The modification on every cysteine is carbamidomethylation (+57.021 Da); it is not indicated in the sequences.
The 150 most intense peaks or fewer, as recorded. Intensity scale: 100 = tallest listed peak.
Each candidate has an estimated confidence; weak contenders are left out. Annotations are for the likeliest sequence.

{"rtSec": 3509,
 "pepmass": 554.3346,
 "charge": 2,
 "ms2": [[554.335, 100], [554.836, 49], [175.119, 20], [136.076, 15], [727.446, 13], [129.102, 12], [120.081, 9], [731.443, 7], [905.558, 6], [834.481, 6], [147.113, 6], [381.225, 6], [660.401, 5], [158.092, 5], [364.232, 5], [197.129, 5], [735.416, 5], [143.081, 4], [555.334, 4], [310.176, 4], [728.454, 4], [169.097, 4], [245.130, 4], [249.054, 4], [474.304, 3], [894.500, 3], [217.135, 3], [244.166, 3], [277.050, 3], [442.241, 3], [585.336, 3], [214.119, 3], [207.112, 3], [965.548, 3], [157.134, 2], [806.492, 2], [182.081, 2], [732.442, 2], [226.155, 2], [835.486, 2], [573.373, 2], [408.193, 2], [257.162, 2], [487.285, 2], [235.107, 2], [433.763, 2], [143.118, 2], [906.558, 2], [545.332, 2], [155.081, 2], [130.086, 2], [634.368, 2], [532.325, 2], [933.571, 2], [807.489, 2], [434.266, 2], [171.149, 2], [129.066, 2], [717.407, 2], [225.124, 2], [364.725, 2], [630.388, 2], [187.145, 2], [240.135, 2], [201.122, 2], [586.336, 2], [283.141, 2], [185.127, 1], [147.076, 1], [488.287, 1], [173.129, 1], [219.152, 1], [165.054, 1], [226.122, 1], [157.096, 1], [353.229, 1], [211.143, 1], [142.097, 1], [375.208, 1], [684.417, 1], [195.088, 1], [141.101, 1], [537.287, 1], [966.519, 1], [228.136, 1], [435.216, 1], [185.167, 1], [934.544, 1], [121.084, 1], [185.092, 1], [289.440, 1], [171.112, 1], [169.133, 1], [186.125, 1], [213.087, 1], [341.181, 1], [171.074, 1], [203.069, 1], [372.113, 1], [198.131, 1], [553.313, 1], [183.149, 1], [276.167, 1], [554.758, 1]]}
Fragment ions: y1 at 175.119, y4 at 474.304, y5 at 573.373, y6 at 630.388, y7 at 727.446, b2 at 225.124, b3 at 381.225, b6 at 634.368, b7 at 735.416, b8 at 834.481, y1-NH3 at 158.092, y2-NH3 at 257.162, y8-NH3++ at 433.763, b2-H2O at 207.112, b7-H2O at 717.407, a2 at 197.129, a3 at 353.229, a8 at 806.492, p-H2O++ at 545.332, p++ at 554.335, a2 M+1 at 198.131, y8-NH3++ M+1 at 434.266, p++ M+1 at 554.836, p++ M+2 at 555.334, y7 M+1 at 728.454, a8 M+1 at 807.489, b8 M+1 at 835.486
Top hit: [-17.0265]-QLRPGVTVVR
Match probability: 0.99
Mods: cyclisation to pyroglutamate on the N-terminus; Formula: C49H86N16O13; Calculated mass: 1106.6560 Da; Mass error: -1.2 ppm; Intensity explained: 56%; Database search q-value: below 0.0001; Observed mass: 1106.655 Da; Residues the ladder does not order: Q1-L2

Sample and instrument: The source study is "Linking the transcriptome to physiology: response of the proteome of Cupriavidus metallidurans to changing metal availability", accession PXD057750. Biological source: Cupriavidus metallidurans CH34. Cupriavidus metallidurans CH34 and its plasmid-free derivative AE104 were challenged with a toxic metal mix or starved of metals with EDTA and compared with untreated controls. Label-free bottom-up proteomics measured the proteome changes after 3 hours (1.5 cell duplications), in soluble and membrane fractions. Sample details: medium: Tris-buffered mineral salt medium with sodium gluconate. Cleaved with trypsin. Acquisition details: instrument Orbitrap Exploris 480, fragmentation HCD.